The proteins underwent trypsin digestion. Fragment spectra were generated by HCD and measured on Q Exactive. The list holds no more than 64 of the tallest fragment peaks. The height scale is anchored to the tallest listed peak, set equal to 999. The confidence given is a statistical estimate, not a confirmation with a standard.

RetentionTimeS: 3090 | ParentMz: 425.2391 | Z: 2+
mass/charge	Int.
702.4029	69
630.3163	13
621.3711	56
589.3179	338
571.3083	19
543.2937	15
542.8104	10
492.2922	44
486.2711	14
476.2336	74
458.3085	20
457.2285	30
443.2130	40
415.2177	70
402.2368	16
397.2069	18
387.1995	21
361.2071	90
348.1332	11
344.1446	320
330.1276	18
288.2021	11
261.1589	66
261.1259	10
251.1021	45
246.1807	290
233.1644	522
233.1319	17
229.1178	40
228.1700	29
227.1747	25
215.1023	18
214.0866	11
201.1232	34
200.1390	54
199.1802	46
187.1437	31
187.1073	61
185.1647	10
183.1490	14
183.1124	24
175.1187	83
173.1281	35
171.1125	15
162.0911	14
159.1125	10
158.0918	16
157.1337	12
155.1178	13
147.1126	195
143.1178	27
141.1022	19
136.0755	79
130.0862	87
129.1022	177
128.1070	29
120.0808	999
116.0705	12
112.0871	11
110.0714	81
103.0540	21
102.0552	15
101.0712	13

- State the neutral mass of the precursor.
  It is 848.464 Da, since (m/z − 1.00728) × 2 gives that value.

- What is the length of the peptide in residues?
  Its length is 7 residues.

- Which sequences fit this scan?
  FILDDVK, probability 99%

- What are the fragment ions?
  147.1126 → y1
246.1807 → y2
361.2071 → y3
476.2336 → y4
589.3179 → y5
702.4029 → y6
261.1589 → b2
129.1022 → y1-H2O
130.0862 → y1-NH3
228.1700 → y2-H2O
571.3083 → y5-H2O
233.1644 → a2
187.1073 → int(DV-CO)
199.1802 → int(IL-CO)
201.1232 → int(LD-CO)
215.1023 → int(DV)
227.1747 → int(IL)
229.1178 → int(LD)
330.1276 → int(DDV)
344.1446 → int(LDD)
443.2130 → int(LDDV)
457.2285 → int(ILDD)
120.0808 → Imm-F

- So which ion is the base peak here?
  m/z 120.0808 represents Imm-F, namely the immonium ion of phenylalanine.